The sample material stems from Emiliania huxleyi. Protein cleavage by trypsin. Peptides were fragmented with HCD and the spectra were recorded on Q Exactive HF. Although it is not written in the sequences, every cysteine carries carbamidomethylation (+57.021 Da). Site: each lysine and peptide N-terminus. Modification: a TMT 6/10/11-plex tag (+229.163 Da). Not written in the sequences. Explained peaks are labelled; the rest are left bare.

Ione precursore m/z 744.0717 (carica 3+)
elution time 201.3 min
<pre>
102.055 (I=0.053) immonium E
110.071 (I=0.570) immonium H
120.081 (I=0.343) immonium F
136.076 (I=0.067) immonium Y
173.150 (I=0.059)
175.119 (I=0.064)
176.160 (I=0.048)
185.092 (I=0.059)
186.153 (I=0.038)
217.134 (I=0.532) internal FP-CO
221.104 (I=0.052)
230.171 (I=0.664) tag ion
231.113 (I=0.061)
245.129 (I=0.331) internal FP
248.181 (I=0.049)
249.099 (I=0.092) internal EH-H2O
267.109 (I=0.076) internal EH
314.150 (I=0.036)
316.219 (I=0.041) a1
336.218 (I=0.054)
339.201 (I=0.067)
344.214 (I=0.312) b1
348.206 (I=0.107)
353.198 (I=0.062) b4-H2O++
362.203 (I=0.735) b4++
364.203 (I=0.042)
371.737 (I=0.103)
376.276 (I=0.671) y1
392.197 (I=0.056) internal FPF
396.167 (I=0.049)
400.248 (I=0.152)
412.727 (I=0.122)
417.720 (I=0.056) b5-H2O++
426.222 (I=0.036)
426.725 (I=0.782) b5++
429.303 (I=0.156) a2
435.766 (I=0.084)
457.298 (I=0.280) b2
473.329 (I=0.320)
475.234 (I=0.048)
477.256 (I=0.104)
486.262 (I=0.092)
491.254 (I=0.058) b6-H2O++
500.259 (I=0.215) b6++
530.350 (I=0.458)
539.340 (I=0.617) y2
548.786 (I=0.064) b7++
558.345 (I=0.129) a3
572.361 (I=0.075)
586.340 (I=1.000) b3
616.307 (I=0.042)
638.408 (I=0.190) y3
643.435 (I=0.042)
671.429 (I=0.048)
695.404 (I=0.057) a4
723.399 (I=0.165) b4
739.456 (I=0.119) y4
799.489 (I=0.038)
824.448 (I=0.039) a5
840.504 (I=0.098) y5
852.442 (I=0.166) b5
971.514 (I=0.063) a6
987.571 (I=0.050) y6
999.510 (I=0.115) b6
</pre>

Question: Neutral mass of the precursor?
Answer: Computed: 2229.193 Da. Method: (m/z − 1.00728) × 3.

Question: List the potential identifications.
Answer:
1. NLEHEFPFFTTVYK, probability 0.99

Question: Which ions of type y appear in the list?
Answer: y1, y2, y3, y4, y5 and y6.

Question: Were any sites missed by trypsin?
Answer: No, none.

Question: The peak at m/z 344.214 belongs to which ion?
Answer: m/z 344.214 = b1; the first residue (N), charge 1+.

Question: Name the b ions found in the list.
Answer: b1, b2, b3, b4, b5, b6 and b7.